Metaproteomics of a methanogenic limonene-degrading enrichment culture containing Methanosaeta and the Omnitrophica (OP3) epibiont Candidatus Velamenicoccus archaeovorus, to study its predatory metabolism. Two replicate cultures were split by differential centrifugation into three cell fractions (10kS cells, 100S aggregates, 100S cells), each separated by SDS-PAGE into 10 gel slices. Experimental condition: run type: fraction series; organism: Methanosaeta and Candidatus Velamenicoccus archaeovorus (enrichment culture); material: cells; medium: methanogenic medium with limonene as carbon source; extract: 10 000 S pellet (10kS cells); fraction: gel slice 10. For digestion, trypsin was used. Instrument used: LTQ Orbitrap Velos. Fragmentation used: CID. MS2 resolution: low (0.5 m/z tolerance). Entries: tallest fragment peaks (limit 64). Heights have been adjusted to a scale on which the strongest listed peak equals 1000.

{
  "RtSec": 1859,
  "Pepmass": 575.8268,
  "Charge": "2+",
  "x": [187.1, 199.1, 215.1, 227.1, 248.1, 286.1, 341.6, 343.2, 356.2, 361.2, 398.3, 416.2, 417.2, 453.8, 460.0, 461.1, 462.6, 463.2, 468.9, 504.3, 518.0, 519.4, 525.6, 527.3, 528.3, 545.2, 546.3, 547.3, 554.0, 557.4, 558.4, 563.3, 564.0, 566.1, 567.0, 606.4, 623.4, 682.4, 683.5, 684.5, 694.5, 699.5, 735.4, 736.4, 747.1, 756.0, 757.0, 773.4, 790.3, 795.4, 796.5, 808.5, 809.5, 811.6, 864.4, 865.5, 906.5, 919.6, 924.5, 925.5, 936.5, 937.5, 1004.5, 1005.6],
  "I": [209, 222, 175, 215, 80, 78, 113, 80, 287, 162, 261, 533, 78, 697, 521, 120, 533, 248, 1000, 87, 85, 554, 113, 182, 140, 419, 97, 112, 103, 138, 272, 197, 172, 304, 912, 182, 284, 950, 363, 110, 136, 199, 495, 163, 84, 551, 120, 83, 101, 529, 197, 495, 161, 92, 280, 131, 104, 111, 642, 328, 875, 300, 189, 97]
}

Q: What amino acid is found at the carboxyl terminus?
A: That is lysine (K).

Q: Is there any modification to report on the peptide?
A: None to report.

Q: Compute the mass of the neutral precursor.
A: 1149.639 Da, obtained as 2 × (m/z − 1.00728).

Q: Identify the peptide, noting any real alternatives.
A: LLELHEPTAK [99%]

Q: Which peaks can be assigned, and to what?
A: y6 = 682.4 | parent-H2O(2+) = 567.0 | y8 = 924.5 | y9(2+) = 519.4 | y4 = 416.2 | y8(2+) = 462.6 | y7 = 795.4 | b6 = 735.4 | y5 = 545.2 | y6 13C = 683.5 | y8 13C = 925.5 | b3 = 356.2 | y4-H2O or y7(2+) = 398.3 | a2 = 199.1 | b2 = 227.1 | y7 13C = 796.5 | b9 = 1004.5 | y5-H2O = 527.3 | b5 = 606.4 | b6 13C = 736.4 | y5 13C = 546.3 | b9 13C = 1005.6 | y4 13C = 417.2

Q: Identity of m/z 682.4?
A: Identity of m/z 682.4: y6 - the last 6 residues (HEPTAK), charge 1+.

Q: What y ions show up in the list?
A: y4, y5, y6, y7, y8 and y9.

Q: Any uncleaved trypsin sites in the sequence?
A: Missed cleavages: none.

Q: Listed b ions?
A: b2, b3, b5, b6 and b9.